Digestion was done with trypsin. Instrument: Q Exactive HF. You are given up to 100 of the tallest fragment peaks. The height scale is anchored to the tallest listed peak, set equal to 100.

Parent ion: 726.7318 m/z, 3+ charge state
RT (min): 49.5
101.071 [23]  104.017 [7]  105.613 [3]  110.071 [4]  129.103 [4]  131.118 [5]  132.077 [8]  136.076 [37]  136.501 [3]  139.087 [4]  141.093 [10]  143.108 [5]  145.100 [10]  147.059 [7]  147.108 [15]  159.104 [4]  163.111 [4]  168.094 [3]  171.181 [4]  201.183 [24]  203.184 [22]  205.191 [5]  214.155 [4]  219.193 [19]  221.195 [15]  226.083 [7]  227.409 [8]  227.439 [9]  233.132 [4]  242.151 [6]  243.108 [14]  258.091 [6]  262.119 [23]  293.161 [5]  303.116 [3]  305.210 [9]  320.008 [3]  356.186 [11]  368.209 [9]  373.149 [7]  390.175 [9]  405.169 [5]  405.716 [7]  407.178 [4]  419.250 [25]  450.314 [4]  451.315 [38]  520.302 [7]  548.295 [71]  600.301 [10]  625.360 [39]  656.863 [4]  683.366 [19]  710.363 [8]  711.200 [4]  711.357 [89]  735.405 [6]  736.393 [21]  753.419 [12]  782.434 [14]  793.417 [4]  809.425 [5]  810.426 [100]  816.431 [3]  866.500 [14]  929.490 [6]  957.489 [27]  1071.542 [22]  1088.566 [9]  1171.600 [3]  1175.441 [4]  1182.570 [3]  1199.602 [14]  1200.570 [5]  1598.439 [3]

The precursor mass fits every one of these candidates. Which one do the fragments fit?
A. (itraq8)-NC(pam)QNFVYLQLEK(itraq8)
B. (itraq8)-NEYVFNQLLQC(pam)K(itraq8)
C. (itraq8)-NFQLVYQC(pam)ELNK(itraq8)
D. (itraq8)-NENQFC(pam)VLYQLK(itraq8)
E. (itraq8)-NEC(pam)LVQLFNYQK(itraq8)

The peptide is (itraq8)-NEYVFNQLLQC(pam)K(itraq8) (B).

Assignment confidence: 0.90
Fragment ions:
  810.426 b4
  711.357 b3
  548.295 b2
  625.360 y2
  451.315 y1
  136.076 immonium Y
  957.489 b5
  419.250 b1
  101.071 immonium Q
  262.119 int FN
  1071.542 b6
  736.393 y3-NH3
  683.366 a3
  1199.602 b7
  782.434 a4
  866.500 y4
  243.108 int NQ
  753.419 y3
  305.210 cleaved tag
  390.175 int FNQ
  520.302 a2
  735.405 y3-H2O
  1182.570 b7-NH3
  1171.600 a7